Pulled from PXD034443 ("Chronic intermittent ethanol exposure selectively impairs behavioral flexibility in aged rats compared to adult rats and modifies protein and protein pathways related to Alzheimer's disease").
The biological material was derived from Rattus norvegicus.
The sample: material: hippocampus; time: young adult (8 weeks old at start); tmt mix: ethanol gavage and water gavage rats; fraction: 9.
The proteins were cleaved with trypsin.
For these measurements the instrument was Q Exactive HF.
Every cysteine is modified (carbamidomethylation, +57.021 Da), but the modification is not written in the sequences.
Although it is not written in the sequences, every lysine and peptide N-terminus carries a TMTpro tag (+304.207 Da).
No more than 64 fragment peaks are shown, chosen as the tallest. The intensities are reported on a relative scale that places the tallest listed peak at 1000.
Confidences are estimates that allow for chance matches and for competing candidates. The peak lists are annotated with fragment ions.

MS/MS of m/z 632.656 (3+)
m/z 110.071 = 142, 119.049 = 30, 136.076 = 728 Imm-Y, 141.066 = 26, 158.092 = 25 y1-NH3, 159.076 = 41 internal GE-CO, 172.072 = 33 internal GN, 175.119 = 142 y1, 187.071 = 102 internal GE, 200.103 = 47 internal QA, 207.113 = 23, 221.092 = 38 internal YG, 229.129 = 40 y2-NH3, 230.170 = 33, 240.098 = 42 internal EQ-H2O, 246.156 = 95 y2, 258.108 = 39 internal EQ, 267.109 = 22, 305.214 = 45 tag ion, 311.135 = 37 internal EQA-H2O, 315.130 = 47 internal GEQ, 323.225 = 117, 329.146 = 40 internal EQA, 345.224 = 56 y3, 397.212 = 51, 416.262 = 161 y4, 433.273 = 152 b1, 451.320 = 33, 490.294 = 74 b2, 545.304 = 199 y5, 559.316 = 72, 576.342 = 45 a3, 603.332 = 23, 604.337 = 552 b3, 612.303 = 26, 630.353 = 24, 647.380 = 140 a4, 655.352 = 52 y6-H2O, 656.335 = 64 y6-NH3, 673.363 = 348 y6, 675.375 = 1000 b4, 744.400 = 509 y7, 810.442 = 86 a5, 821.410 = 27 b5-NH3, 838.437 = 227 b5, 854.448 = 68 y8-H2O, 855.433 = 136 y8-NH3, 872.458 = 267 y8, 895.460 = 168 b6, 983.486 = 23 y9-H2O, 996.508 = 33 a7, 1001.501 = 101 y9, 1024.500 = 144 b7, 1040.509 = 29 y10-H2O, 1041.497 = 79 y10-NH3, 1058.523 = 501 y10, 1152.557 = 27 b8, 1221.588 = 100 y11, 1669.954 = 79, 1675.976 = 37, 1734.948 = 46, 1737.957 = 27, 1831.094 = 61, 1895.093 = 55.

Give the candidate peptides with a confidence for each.
QGNAYGEQAQEAVAR (99%)